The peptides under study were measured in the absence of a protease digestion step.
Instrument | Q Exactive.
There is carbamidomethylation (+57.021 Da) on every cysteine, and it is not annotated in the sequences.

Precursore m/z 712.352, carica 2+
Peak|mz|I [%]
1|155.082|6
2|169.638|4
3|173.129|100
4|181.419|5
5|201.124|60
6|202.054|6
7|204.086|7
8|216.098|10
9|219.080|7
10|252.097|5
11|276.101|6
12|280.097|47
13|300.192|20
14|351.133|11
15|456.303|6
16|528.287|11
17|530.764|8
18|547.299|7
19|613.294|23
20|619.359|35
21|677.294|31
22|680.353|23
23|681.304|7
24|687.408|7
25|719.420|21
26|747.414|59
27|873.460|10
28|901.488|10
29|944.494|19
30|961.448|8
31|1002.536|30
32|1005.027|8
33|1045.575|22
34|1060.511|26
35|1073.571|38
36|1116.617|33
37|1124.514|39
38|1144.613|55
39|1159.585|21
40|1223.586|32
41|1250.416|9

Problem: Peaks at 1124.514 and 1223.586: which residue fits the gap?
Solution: Taking the difference yields 99.072, in agreement with valine (V), residue mass 99.068.

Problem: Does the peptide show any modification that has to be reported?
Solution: Yes; oxidation on M12.

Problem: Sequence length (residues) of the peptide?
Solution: 14 residues.

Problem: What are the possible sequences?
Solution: {"TVVYRQPGTAAM[Oxidation]GG": "99%"}

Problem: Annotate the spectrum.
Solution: 155.082 -> internal PG | 173.129 -> a2 | 201.124 -> b2 | 216.098 -> y3-CH4SO | 219.080 -> internal AM[Oxidation] | 276.101 -> internal AM[Oxidation]G | 280.097 -> y3 | 300.192 -> b3 | 351.133 -> y4 | 528.287 -> b10-H2O++ | 547.299 -> internal VYRQ | 613.294 -> y8-CH4SO | 619.359 -> b5 | 677.294 -> y8 | 680.353 -> precursor-CH4SO++ | 719.420 -> a6 | 747.414 -> b6 | 901.488 -> b8 | 961.448 -> y10 | 1002.536 -> b9 | 1045.575 -> a10 | 1060.511 -> y11-CH4SO | 1073.571 -> b10 | 1116.617 -> a11 | 1124.514 -> y11 | 1144.613 -> b11 | 1159.585 -> y12-CH4SO | 1223.586 -> y12